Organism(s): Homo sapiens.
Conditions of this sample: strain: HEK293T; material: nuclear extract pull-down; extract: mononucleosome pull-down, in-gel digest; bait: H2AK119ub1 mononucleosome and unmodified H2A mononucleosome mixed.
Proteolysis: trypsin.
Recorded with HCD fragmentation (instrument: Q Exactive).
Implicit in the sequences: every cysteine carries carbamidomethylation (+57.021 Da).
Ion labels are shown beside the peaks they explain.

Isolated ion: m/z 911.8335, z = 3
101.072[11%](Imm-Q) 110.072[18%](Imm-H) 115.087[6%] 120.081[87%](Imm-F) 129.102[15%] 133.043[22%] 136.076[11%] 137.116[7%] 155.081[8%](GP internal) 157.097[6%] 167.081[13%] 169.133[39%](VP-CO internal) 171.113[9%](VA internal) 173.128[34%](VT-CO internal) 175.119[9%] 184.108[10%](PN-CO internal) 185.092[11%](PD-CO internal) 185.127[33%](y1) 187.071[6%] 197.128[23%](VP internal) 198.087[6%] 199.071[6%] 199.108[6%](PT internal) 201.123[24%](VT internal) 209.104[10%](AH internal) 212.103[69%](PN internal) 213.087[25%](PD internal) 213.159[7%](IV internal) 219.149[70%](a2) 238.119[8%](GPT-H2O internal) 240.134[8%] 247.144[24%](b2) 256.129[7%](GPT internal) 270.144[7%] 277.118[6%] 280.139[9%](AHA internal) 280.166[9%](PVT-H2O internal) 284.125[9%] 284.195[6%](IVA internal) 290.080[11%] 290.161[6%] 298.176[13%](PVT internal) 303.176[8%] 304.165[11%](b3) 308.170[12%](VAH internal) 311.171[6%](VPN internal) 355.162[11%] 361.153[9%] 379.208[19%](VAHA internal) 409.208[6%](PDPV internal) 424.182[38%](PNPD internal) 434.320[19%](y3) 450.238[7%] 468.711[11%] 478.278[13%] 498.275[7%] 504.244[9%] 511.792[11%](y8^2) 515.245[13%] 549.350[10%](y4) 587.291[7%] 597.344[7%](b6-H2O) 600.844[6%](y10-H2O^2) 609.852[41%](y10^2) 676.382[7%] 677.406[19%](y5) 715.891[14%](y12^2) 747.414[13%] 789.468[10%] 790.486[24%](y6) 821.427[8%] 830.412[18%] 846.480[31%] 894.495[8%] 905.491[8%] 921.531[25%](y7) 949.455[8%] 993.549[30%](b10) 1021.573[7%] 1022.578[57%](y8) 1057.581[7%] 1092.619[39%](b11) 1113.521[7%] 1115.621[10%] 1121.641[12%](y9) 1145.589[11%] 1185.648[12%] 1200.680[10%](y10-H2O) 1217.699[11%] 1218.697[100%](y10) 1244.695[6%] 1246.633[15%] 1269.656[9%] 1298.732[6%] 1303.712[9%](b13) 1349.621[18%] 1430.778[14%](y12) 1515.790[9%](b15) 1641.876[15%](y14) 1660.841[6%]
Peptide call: VFGPTIVAHAVPNPDPVTMLQDIK[+8.0142]R[+10.0083] (99%)
Mods: a heavy SILAC label on K24 and a heavy SILAC label on R25 | Chemical formula: C111[13C]12H199N27[15N]6O34S | Theoretical neutral mass: 2732.4803 Da | Share of listed intensity explained: 70% | Bonds covered: 14 of 24 | Organism: Homo sapiens | Neutral mass: 2732.479 Da | Residues whose order the peaks leave open: V1-F2, P4-A10, P12-N13, P14-D15, I23-K24